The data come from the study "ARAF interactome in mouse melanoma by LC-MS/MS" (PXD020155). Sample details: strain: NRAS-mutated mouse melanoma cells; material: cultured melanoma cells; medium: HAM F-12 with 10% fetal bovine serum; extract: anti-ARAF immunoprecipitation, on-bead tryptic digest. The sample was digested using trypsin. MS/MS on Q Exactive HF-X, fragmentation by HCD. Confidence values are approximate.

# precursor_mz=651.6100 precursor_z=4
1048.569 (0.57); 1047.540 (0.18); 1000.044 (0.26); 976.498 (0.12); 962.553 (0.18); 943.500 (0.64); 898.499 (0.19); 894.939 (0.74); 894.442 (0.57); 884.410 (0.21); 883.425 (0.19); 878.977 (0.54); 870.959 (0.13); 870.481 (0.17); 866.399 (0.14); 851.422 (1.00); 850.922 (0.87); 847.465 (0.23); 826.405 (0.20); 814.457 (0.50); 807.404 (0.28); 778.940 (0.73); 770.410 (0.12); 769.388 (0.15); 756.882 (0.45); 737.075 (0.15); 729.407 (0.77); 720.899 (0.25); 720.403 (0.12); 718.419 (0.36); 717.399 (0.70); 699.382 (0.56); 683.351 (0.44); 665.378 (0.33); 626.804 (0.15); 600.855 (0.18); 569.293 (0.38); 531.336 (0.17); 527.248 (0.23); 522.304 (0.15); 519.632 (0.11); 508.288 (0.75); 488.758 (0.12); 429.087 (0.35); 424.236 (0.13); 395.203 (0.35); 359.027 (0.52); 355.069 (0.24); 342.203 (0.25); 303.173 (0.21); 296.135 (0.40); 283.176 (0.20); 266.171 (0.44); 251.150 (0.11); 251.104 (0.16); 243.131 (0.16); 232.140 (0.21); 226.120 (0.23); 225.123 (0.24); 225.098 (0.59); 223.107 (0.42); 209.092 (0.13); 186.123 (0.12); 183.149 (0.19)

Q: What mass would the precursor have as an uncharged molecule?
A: 2602.411 Da, calculated as (m/z − 1.00728) × 4.

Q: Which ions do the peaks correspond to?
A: 531.336 -> y4, 266.171 -> y4^2+, 600.855 -> y10^2+, 665.378 -> y11^2+ +E, 729.407 -> y12^2+ +Q, 778.940 -> y13^2+ +V, 519.632 -> y13^3+, 814.457 -> y14^2+ +A, 878.977 -> y15^2+ +E, 943.500 -> y16^2+ +E, 1000.044 -> y17^2+ +L, 1048.569 -> y18^2+ +P, 699.382 -> y18^3+, 737.075 -> y19^3+ +L, 225.098 -> b2 +SH, 296.135 -> b3 +A, 395.203 -> b4 +V, 508.288 -> b5 +L, 303.173 -> b6^2+ +P, 718.419 -> b7 +L, 847.465 -> b8 +E, 424.236 -> b8^2+, 488.758 -> b9^2+ +E, 1047.540 -> b10 +A, 720.403 -> y12-18^2+, 720.899 -> y12-17^2+, 225.123 -> internal LE-18, 243.131 -> internal LE, 342.203 -> internal LLD

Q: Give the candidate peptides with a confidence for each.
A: SHAVLPLEEAVQEAKELLDSRLR
Confidence: confident, 99%
Next best: none in contention

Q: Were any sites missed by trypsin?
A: 2, located after K15 and R21.

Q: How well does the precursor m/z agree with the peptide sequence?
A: Theoretical m/z = 651.6092, thus error = +1.2 ppm.

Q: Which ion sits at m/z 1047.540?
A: The ion b10 gives the peak at m/z 1047.540; it corresponds to the first 10 residues (SHAVLPLEEA), charge 1+.